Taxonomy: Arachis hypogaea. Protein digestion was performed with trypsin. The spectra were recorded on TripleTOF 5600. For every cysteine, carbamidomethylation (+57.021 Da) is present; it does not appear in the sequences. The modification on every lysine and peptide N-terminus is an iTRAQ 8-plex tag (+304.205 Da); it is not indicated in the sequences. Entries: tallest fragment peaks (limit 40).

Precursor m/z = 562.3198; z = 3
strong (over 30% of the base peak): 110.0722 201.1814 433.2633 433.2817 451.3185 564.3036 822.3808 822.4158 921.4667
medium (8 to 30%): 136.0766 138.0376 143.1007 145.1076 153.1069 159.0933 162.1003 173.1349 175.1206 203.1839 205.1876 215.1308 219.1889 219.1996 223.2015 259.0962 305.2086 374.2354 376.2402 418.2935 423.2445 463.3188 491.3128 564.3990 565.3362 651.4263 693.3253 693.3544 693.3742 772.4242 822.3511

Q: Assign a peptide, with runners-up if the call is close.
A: QMEEVLSIK [very strong, 99%]

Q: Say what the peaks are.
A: tag ion (305.2086), y_4-NH3²⁺ (374.2354), b_1 (433.2633), y_1 (451.3185), b_2 (564.3036), y_2 (564.3990), y_3 (651.4263), b_3 (693.3544), b_4 (822.3808), b_5 (921.4667)

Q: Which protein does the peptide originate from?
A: Iron-sulfur cluster assembly protein (Ahy_B10g105295, A0A444X7M8), residues 111 to 119; it is shared, with other genes numbering 2.

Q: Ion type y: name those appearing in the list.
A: y1, y2 and y3.

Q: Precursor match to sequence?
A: A theoretical m/z of 562.3303 puts the error at -18.7 ppm.

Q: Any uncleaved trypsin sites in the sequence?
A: No.